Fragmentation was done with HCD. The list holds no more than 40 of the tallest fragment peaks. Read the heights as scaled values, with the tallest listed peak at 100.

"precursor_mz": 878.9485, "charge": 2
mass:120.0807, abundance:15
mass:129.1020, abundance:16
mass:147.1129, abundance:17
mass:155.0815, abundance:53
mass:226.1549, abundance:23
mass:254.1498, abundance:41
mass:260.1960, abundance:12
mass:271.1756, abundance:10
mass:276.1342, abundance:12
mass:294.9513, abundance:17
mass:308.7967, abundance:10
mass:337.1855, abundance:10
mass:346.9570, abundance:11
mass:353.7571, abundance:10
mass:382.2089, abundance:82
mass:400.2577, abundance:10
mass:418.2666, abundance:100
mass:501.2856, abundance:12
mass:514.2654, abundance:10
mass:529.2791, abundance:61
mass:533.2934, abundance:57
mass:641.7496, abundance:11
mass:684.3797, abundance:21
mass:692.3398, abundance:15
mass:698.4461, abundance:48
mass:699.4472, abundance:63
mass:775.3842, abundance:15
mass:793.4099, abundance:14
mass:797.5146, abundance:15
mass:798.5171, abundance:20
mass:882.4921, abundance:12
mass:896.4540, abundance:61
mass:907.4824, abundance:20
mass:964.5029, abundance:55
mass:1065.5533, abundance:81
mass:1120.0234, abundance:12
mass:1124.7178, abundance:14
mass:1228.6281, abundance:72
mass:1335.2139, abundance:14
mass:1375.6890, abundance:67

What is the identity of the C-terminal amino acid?
Lysine, symbol K.

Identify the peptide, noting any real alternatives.
PGVQFYTGNFLDGTLK
Posterior probability: 0.99

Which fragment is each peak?
120.0807 is imm(F) | 129.1020 is y1-H2O | 147.1129 is y1 | 155.0815 is b2 | 226.1549 is a3 | 254.1498 is b3 | 260.1960 is y2 | 276.1342 is internal QF | 382.2089 is b4 | 400.2577 is y4-H2O | 418.2666 is y4 | 501.2856 is a5 | 529.2791 is b5 | 533.2934 is y5 | 692.3398 is b6 | 775.3842 is b7-H2O | 907.4824 is y8 | 964.5029 is y9 | 1065.5533 is y10 | 1228.6281 is y11 | 1375.6890 is y12